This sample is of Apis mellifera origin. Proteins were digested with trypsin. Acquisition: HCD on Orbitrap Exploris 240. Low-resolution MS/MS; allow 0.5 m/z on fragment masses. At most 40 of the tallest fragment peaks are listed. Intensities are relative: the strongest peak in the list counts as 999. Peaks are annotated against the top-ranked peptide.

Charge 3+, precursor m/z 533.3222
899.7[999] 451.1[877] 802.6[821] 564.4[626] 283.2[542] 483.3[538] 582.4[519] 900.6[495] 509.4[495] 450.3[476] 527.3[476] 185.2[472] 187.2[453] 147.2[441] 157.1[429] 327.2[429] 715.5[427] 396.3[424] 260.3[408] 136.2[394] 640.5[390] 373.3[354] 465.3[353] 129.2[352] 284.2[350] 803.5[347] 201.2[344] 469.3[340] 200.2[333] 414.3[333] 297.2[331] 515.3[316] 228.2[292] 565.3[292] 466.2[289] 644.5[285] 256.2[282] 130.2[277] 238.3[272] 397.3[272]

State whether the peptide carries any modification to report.
Nope.

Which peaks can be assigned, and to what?
147.2 [y1 +K] | 260.3 [y2 +I] | 373.3 [y3 +I] | 187.2 [y3++] | 644.5 [y6 +ASL] | 715.5 [y7 +A] | 802.6 [y8 +S] | 899.7 [y9 +P] | 450.3 [y9++] | 200.2 [b2 +QA] | 414.3 [b4 +TI] | 129.2 [y1-H2O] | 283.2 [b3-H2O] | 396.3 [b4-H2O] | 483.3 [b5-H2O] | 582.4 [b6-H2O] | 803.5 [y8 13C] | 900.6 [y9 13C]

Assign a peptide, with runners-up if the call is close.
QATISVVPSAASLIIK - confident, 99%